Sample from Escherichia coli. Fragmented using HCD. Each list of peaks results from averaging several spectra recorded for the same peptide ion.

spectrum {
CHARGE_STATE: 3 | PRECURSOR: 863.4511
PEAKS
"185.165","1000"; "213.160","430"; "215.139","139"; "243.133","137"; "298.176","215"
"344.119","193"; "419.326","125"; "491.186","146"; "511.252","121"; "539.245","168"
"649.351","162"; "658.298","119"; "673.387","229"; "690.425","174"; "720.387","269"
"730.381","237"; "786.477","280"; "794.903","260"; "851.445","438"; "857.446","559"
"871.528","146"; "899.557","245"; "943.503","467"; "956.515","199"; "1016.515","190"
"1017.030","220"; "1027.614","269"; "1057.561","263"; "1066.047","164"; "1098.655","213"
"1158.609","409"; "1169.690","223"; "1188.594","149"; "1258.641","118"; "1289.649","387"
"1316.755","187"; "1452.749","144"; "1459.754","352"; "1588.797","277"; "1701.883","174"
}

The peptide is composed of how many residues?
24 residues long.

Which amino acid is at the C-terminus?
K = lysine.

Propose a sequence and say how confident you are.
VINDNFGI(me)IEGLMTTVHATTATQK, probability 99%

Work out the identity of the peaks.
185.165 -> a(2), 857.446 -> y(8), 943.503 -> y(18)^2+, 851.445 -> y(16)^2+, 213.160 -> b(2), 1158.609 -> y(11), 1289.649 -> y(12), 1459.754 -> y(14), 1588.797 -> y(15), 720.387 -> y(7), 1057.561 -> y(10), 794.903 -> y(15)^2+, 730.381 -> y(14)^2+, 1017.030 -> y(19)^2+, 956.515 -> y(9), 344.119 -> NDN internal, 1701.883 -> y(16), 539.245 -> b(5)-NH3, 649.351 -> y(6), 1188.594 -> y(22)^2+, 491.186 -> NDNF internal, 215.139 -> IE-CO internal, 243.133 -> IE internal

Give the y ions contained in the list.
y6, y7, y8, y9, y10, y11, y12, y14, y15, y16, y18, y19 and y22.

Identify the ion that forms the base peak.
The signal at m/z 185.165 corresponds to a(2), namely the first 2 residues (VI), charge 1+, minus CO.

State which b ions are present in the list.
b2.